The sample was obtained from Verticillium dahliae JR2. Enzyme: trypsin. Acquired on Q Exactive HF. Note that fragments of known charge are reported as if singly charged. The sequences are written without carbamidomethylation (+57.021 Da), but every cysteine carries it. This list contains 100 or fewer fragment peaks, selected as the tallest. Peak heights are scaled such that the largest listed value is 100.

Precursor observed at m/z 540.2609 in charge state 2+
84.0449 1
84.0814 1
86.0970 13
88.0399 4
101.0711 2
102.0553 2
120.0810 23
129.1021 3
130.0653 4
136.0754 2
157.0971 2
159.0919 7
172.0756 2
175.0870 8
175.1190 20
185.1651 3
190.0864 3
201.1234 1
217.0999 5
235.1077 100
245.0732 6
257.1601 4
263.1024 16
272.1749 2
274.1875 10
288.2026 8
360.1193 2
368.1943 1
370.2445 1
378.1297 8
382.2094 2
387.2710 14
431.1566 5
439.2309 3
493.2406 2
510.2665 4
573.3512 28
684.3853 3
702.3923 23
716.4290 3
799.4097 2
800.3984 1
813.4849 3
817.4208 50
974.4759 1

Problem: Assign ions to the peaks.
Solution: y1 175.1190; y2 274.1875; y3 387.2710; y4 573.3512; y5 702.3923; y6 817.4208; b2 263.1024; b3 378.1297; y2-NH3 257.1601; y3-NH3 370.2445; y5-H2O 684.3853; y6-H2O 799.4097; y6-NH3 800.3984; b3-H2O 360.1193; a1 88.0399; a2 235.1077; internal-DEW 431.1566; imm(E-H2O) 84.0449; imm(L/I) 86.0970; imm(E) 102.0553; imm(F) 120.0810; imm(W) 159.0919

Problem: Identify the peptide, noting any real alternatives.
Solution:
  DFDEWIVR (confidence 99%)

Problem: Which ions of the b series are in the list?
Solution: b2 and b3.

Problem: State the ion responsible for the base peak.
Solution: What appears at m/z 235.1077 is a2, namely the first 2 residues (DF), charge 1+, minus CO.

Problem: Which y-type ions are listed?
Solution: y1, y2, y3, y4, y5 and y6.

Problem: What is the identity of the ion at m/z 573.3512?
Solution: m/z 573.3512: y4, the last 4 residues (WIVR), charge 1+.